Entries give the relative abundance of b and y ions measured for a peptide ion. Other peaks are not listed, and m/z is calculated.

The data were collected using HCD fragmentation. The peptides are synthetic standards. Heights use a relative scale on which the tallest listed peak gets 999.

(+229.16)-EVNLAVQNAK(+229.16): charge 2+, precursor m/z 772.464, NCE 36
359.213 = 929 b1
376.276 = 519 y1
447.313 = 390 y2
458.281 = 519 b2
561.356 = 500 y3
572.324 = 809 b3
685.408 = 699 b4
689.414 = 699 y4
756.445 = 999 b5
788.483 = 559 y5
855.514 = 549 b6
859.520 = 579 y6
972.604 = 200 y7
983.572 = 260 b7
1086.647 = 330 y8
1097.615 = 190 b8
1168.652 = 160 b9
1185.715 = 230 y9

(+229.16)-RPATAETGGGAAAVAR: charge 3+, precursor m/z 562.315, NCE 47
175.119 = 809 y1
193.639 = 50 b1++
246.156 = 160 y2
277.684 = 40 b3++
328.208 = 200 b4++
345.224 = 160 y3
363.727 = 120 b5++
386.271 = 200 b1
416.262 = 330 y4
428.248 = 280 b6++
478.772 = 80 b7++
483.324 = 30 b2
487.299 = 370 y5
507.283 = 150 b8++
535.793 = 280 b9++
554.361 = 20 b3
558.336 = 130 y6
564.304 = 999 b10++
599.823 = 599 b11++
615.357 = 190 y7
635.341 = 240 b12++
655.409 = 80 b4
670.860 = 30 b13++
672.379 = 320 y8
726.446 = 80 b5
729.400 = 619 y9
830.448 = 330 y10
855.489 = 110 b6
956.536 = 10 b7
959.490 = 90 y11
1013.558 = 30 b8
1030.528 = 70 y12
1127.601 = 80 b10
1131.575 = 30 y13
1198.638 = 30 b11
1202.612 = 20 y14
1269.675 = 10 b12
1299.665 = 60 y15

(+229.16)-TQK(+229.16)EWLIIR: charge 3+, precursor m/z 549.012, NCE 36
175.119 = 939 y1
288.203 = 60 y2
331.218 = 80 b1
401.287 = 70 y3
408.771 = 100 b3++
473.292 = 460 b4++
514.371 = 60 y4
566.332 = 579 b5++
593.879 = 60 y7++
622.874 = 999 b6++
657.908 = 150 y8++
679.416 = 649 b7++
700.450 = 170 y5
735.958 = 260 b8++
829.493 = 50 y6
1244.740 = 20 b6

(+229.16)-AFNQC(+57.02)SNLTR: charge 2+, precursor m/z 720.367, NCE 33
175.119 = 999 y1
276.167 = 160 y2
301.207 = 849 b1
389.251 = 80 y3
448.276 = 430 b2
503.294 = 120 y4
562.319 = 330 b3
590.326 = 150 y5
690.377 = 430 b4
750.356 = 210 y6
850.408 = 330 b5
878.415 = 200 y7
937.440 = 160 b6
992.458 = 310 y8
1051.483 = 519 b7
1139.526 = 500 y9
1164.567 = 220 b8
1265.615 = 250 b9

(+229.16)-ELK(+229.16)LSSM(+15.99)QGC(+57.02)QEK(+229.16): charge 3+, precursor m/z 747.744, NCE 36
359.213 = 440 b1
376.276 = 969 y1
397.207 = 40 y4++
415.281 = 430 b3++
471.823 = 410 b4++
472.297 = 270 b2
505.318 = 569 y2
515.339 = 589 b5++
558.855 = 619 b6++
632.373 = 200 b7++
633.377 = 529 y3
696.402 = 270 b8++
724.913 = 130 b9++
793.408 = 330 y4
804.928 = 90 b10++
829.555 = 210 b3
850.429 = 999 y5
868.957 = 130 b11++
885.468 = 30 y11++
933.479 = 170 b12++
942.010 = 70 y12++
978.488 = 310 y6
1029.671 = 140 b5
1116.703 = 160 b6
1212.555 = 50 y8
1865.950 = 60 b12

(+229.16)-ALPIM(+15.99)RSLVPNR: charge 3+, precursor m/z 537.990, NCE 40
145.085 = 10 y2++
175.119 = 559 y1
193.611 = 10 y3++
289.162 = 30 y2
301.207 = 320 b1
386.215 = 340 y3
414.291 = 999 b2
421.254 = 80 y7++
464.286 = 20 b6++
485.283 = 160 y4
507.802 = 20 b7++
564.344 = 50 b8++
598.367 = 180 y5
613.878 = 50 b9++
624.428 = 240 b4
656.382 = 10 y11++
685.399 = 320 y6
719.426 = 10 b11++

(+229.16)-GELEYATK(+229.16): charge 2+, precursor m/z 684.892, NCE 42
287.192 = 220 b1
376.276 = 440 y1
416.234 = 819 b2
477.323 = 410 y2
529.318 = 350 b3
548.361 = 320 y3
658.361 = 999 b4
711.424 = 350 y4
821.424 = 440 b5
840.466 = 170 y5
892.461 = 270 b6
953.551 = 100 y6
993.509 = 110 b7